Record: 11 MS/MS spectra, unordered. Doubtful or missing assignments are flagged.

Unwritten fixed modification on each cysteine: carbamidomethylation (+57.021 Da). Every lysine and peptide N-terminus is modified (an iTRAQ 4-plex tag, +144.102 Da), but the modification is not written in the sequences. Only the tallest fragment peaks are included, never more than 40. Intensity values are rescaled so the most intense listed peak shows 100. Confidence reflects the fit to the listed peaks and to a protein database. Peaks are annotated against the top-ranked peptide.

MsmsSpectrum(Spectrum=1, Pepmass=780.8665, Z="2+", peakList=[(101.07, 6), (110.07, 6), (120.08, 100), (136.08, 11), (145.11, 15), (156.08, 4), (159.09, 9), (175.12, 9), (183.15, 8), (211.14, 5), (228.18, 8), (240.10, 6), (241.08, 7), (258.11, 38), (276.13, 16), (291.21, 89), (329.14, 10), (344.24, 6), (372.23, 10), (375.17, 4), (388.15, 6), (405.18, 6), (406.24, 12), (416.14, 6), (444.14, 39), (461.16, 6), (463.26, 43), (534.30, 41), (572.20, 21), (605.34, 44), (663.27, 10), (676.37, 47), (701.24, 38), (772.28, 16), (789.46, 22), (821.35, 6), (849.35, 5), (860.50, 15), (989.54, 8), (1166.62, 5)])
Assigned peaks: nothing assigned
Proposed peptide: unidentified

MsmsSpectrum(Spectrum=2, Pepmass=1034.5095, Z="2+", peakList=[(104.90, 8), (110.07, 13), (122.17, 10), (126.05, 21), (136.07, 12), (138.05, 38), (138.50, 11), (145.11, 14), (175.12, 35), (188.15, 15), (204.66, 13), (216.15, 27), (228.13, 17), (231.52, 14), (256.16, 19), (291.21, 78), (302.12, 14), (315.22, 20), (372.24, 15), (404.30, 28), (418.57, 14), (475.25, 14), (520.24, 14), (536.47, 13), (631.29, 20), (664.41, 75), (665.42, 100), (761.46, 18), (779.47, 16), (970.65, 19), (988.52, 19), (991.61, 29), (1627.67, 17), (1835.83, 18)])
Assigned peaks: nothing assigned
Proposed peptide: unknown

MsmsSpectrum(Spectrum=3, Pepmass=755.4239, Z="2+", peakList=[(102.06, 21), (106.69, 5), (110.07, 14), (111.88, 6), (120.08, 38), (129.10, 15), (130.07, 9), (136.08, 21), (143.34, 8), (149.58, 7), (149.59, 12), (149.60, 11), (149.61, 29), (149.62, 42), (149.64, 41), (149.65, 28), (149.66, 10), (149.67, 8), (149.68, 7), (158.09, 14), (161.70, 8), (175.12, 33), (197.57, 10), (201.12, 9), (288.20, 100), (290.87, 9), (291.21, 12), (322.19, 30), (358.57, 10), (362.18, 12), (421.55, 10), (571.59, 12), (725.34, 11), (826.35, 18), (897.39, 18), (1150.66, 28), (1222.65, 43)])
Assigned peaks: nothing assigned
Proposed peptide: unassigned

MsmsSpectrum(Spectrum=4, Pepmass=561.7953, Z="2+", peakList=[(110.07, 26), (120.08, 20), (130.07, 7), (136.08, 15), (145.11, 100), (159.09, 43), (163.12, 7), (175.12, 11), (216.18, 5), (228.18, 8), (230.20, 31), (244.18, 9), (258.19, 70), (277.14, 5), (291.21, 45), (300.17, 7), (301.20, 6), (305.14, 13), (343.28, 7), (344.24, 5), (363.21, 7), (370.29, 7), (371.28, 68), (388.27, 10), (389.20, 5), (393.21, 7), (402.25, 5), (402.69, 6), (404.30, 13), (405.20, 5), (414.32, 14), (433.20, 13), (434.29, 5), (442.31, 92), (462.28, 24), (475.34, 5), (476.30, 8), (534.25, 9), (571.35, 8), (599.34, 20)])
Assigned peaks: nothing assigned
Proposed peptide: no reliable match

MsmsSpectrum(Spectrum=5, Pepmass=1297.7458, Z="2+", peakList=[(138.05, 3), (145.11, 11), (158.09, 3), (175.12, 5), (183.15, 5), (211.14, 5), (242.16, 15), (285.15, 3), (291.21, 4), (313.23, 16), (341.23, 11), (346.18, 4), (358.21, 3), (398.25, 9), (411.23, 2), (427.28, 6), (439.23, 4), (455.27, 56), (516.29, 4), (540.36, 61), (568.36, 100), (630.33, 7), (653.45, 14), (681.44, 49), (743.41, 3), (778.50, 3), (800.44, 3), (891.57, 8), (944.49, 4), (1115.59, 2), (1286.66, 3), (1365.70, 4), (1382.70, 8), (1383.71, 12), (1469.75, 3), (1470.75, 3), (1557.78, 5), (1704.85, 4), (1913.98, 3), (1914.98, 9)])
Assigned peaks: nothing assigned
Proposed peptide: no reliable match

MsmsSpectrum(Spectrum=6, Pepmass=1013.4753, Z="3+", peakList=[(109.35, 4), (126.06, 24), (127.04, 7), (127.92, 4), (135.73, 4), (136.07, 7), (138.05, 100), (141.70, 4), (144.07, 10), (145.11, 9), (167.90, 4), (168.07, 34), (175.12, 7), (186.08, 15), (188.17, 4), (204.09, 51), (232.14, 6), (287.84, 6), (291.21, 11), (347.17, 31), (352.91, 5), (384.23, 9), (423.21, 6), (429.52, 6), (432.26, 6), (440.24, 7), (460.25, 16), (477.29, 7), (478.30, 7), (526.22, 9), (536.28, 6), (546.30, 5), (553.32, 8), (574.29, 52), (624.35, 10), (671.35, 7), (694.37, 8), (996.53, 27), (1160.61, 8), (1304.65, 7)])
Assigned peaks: nothing assigned
Proposed peptide: no peptide assigned

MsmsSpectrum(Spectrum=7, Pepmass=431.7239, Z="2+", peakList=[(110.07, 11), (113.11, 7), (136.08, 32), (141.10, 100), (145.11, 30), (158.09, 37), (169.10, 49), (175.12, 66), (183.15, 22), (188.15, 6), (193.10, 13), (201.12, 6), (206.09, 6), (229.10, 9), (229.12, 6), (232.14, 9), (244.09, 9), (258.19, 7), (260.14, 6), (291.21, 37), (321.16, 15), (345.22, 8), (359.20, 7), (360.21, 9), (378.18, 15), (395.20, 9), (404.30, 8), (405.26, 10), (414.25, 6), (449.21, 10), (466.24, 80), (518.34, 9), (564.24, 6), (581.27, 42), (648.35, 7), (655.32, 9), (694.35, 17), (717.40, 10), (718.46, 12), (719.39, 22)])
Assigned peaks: nothing assigned
Proposed peptide: no confident match

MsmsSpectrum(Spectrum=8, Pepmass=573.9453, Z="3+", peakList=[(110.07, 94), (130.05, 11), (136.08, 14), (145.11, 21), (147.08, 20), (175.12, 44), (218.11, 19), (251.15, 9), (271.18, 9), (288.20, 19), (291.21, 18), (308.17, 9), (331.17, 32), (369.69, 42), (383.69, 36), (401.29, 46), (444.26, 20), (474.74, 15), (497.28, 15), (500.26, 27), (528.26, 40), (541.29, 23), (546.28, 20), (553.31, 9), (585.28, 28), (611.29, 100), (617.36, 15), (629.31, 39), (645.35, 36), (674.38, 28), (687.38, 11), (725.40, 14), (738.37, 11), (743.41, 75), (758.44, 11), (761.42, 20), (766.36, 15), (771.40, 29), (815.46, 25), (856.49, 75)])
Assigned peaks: nothing assigned
Proposed peptide: none found

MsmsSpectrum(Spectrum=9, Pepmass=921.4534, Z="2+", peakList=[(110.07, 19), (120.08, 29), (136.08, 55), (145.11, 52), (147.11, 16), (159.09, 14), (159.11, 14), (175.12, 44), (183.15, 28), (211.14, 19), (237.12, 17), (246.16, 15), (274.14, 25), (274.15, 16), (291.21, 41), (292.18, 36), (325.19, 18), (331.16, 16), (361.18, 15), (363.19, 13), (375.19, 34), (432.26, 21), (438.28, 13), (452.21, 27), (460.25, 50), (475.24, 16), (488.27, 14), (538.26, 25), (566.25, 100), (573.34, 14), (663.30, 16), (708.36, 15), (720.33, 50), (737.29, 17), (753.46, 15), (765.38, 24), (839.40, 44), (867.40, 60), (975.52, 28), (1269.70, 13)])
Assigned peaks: nothing assigned
Proposed peptide: not identified

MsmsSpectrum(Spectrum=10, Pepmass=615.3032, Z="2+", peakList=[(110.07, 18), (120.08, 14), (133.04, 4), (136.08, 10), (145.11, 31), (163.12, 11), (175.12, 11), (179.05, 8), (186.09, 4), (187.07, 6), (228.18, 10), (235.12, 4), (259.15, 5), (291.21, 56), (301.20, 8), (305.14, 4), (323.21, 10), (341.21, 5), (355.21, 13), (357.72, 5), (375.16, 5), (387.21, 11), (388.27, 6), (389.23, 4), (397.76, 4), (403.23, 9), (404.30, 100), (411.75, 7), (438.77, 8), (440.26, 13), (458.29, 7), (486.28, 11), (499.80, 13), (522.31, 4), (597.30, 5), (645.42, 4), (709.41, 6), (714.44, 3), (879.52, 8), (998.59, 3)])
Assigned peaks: nothing assigned
Proposed peptide: not identified

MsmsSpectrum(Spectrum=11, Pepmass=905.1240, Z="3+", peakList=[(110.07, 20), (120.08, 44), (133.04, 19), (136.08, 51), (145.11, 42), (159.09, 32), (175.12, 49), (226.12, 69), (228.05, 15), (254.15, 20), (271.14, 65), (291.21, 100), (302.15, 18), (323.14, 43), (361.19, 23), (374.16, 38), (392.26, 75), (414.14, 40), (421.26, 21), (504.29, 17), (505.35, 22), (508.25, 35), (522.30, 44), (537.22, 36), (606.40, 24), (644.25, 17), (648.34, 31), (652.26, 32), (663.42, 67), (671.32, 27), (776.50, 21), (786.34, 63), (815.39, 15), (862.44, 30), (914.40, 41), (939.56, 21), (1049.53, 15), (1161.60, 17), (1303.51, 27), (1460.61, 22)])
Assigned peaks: nothing assigned
Proposed peptide: no peptide assigned

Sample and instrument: The sample material stems from Mus musculus. The sample: material: sperm; itraq mix: Cmtm4 knockout and wild type. Protease: trypsin. Run on Q Exactive.